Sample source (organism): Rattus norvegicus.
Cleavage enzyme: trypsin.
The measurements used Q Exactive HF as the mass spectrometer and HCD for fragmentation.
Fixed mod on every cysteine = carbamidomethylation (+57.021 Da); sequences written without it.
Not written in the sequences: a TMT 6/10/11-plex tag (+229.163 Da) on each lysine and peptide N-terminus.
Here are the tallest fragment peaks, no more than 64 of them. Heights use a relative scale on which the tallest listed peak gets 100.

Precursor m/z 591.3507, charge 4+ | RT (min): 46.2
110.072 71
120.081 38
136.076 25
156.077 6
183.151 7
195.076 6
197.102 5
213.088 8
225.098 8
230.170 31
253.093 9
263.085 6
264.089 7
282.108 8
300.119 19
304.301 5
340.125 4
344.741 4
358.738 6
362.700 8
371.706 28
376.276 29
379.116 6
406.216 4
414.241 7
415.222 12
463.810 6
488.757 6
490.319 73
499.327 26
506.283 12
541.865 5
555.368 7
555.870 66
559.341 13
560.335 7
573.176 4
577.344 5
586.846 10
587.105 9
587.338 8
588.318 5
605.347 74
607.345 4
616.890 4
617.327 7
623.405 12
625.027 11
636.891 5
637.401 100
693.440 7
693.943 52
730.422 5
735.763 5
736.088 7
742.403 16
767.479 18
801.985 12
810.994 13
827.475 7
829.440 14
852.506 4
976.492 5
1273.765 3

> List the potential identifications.
EKPLALYIFSHN(+0.98)NK, firm

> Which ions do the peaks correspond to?
b7++ (637.401) | y3 (605.347) | y2 (490.319) | imm. H (110.072) | b6++ (555.870) | b8++ (693.943) | imm. F (120.081) | whole tag (230.170) | y1 (376.276) | y4++ (371.706) | b5++ (499.327) | imm. Y (136.076) | b9++ (767.479) | y4 (742.403) | y5 (829.440) | b10++ (810.994) | y5++ (415.222) | b10-H2O++ (801.985) | b12+++ (625.027) | p-H2O++++ (586.846) | int HN(+0.98) (253.093) | int SH (225.098) | y3-H2O (587.338) | b4++ (463.810) | b2++ (358.738) | y6++ (488.757) | y3-NH3 (588.318) | int SH-CO (197.102) | int SHN(+0.98) (340.125) | y5-H2O++ (406.216)

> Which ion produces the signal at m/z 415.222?
m/z 415.222 corresponds to y5++, i.e. the last 5 residues (SHNNK), charge 2+.

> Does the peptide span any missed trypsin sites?
None were missed.